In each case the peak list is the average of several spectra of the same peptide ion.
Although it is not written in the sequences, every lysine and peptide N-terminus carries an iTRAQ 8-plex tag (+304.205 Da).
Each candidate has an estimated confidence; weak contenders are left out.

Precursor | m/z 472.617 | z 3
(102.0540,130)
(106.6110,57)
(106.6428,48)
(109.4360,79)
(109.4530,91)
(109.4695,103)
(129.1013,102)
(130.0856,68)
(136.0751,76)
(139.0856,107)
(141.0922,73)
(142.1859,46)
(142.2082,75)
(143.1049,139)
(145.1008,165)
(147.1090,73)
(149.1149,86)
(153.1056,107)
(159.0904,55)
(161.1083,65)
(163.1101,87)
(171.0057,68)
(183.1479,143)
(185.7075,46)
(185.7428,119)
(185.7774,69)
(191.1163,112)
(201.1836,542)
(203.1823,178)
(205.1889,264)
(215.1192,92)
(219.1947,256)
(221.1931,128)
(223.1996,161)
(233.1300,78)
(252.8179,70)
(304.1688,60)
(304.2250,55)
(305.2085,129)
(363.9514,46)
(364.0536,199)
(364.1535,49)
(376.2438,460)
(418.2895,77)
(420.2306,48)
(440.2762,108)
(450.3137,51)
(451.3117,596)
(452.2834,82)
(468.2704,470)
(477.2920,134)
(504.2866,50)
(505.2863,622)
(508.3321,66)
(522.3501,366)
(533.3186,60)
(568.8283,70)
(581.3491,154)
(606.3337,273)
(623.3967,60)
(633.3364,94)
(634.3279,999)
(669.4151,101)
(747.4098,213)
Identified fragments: [(451.31, "y1+"), (522.35, "y2+"), (669.42, "y3+"), (376.24, "b1+"), (505.29, "b2+"), (634.33, "b3+"), (747.41, "b4+"), (477.29, "a2+"), (606.33, "a3+"), (102.05, "imm(E)"), (305.21, "whole tag")]
Possible sequences:
#1 AEEIFAK - near certain
PTMs: only the fixed ones
Formula: C51[13C]14H106N14[15N]2O18
Bonds covered: 6 of 6
Source protein: Adenosylhomocysteinase 2 (SAHH2, Q9LK36)
Organism: Arabidopsis thaliana

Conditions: Sample species: Arabidopsis thaliana. The spectra were recorded with HCD fragmentation.